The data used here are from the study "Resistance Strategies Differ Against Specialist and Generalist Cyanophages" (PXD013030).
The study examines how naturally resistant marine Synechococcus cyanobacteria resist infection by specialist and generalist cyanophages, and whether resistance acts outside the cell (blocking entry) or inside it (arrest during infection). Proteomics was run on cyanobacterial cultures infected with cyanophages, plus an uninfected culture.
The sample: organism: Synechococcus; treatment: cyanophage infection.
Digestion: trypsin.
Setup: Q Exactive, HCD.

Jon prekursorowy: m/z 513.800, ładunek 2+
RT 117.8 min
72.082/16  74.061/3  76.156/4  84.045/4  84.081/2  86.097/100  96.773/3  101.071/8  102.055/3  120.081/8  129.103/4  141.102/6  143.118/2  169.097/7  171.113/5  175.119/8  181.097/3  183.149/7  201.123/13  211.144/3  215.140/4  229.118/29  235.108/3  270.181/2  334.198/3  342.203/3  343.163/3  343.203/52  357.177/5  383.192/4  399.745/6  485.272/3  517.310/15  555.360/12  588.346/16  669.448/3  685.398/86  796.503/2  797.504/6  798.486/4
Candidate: LDIPAGTAIR
Probability correct: 99%
Modified residues: none | Intensity explained: 76% | Backbone bonds with an ion: 5 of 9 | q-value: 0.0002 | Neutral mass: 1025.585 Da
Assigned peaks:
72.082/16(?)  74.061/3(T immonium)  76.156/4(?)  84.045/4(?)  84.081/2(?)  86.097/100(L/I immonium)  96.773/3(?)  101.071/8(?)  102.055/3(?)  120.081/8(?)  129.103/4(?)  141.102/6(int PA-CO)  143.118/2(?)  169.097/7(int PA)  171.113/5(?)  175.119/8(y1)  181.097/3(?)  183.149/7(int IP-CO)  201.123/13(a2)  211.144/3(int IP)  215.140/4(?)  229.118/29(b2)  235.108/3(?)  270.181/2(?)  334.198/3(y7-H2O++)  342.203/3(b3)  343.163/3(?)  343.203/52(y7++)  357.177/5(?)  383.192/4(?)  399.745/6(y8++)  485.272/3(?)  517.310/15(y5)  555.360/12(?)  588.346/16(y6)  669.448/3(?)  685.398/86(y7)  796.503/2(?)  797.504/6(?)  798.486/4(y8)